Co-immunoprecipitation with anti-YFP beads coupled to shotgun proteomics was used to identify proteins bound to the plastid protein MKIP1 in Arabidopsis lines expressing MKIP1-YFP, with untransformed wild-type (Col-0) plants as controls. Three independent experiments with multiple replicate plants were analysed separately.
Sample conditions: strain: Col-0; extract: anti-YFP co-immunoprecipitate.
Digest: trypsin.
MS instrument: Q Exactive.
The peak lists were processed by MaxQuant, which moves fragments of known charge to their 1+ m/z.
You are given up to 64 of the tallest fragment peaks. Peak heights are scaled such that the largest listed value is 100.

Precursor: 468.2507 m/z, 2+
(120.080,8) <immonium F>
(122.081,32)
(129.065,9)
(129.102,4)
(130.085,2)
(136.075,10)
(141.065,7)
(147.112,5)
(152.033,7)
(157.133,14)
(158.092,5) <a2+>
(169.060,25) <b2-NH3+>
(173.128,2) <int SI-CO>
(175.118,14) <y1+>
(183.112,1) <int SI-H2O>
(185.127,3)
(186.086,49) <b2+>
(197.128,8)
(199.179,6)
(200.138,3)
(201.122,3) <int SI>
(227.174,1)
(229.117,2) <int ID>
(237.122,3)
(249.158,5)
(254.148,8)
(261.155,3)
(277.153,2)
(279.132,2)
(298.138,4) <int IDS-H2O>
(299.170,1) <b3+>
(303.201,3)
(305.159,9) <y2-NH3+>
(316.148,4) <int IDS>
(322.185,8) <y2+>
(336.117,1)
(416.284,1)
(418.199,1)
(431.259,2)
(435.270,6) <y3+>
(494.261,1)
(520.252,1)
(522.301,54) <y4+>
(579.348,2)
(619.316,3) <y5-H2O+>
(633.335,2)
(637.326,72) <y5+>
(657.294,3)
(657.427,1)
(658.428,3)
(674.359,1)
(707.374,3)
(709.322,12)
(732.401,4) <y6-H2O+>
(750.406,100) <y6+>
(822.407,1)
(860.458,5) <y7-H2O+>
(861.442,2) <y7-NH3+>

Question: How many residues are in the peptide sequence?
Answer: 8 residues.

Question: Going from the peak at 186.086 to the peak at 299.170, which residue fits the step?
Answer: The gap comes to 113.084. The residue that fits is leucine or isoleucine (L/I), residue mass 113.084.

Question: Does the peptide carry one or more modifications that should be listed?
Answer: Negative.

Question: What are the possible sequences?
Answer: GQIDSIFR (confident)

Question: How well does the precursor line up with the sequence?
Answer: The calculated m/z comes out at 468.2509, for an error of -0.4 ppm.

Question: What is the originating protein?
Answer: Outer envelope protein 80, chloroplastic (OEP80, Q9C5J8), residues 444 to 451 (other genes whose proteins hold it: 2).

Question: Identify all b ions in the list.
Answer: b2 and b3.

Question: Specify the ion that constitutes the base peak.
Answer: The ion y6+ accounts for m/z 750.406: the last 6 residues (IDSIFR), charge 1+.